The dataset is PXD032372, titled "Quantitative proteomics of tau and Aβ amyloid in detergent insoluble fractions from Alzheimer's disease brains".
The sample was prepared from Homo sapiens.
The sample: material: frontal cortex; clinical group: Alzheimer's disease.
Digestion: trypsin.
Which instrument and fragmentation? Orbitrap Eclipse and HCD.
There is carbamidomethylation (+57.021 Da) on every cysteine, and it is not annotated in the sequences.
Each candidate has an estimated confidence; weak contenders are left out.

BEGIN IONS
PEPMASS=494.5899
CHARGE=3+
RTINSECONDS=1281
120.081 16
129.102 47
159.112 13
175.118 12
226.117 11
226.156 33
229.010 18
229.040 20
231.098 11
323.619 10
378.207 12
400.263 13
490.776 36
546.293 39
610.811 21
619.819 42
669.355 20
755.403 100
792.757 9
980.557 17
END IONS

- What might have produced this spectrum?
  {"GSVEEPKPEEPKR": "firm, 99%"}

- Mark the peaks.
  y1	175.12
b3-H2O	226.12
int PK	226.16
y6²⁺	378.21
y3	400.26
y8²⁺	490.78
y9-H2O²⁺	546.29
y10-H2O²⁺	610.81
y10²⁺	619.82
y11²⁺	669.36
y6	755.40
y8	980.56

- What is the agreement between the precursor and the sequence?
  Theoretical m/z 494.5913; mass error -2.9 ppm.